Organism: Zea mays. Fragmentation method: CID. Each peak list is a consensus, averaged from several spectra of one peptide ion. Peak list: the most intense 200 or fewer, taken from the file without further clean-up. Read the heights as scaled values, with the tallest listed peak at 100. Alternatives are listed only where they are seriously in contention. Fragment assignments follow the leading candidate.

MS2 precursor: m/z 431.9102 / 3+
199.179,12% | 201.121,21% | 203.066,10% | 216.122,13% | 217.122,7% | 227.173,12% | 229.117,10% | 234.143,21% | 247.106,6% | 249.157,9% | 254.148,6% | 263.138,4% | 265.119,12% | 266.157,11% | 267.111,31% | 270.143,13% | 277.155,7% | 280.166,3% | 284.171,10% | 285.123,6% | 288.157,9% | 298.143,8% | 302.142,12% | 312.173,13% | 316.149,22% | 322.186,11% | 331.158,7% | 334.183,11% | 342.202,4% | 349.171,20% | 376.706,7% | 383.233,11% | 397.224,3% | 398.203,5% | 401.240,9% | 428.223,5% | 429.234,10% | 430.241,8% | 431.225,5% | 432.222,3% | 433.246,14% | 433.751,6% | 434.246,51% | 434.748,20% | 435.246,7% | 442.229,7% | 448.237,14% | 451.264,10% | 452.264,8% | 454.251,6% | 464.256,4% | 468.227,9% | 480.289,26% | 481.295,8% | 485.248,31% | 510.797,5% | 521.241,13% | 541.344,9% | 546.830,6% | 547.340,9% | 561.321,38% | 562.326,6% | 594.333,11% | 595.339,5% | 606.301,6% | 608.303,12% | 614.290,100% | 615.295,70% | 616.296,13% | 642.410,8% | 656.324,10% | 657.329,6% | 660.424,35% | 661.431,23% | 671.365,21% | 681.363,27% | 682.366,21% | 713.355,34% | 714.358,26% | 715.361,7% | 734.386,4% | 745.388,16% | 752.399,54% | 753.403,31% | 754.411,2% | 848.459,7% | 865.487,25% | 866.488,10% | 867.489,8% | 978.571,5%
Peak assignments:
mz,ion
284.171,y2
383.233,y3
480.289,y4
594.333,y5
681.363,y6
752.399,y7
376.706,y7++
865.487,y8
978.571,y9
203.066,b2
316.149,b3
429.234,b4
266.157,y2-H2O
734.386,y7-H2O
848.459,y8-NH3
298.143,b3-H2O
288.157,a3
401.240,a4
334.183,PVH internal
342.202,DLL internal
398.203,SNPV internal
481.295,y4 isotope
595.339,y5 isotope
682.366,y6 isotope
753.403,y7 isotope
754.411,y7 2nd isotope
866.488,y8 isotope
867.489,y8 2nd isotope
Best match: SDLLLASNPVHK
Conf.: 0.99
Other candidates: n/a
PTMs: none
Intensity explained: 28%
Bond coverage: 9 of 11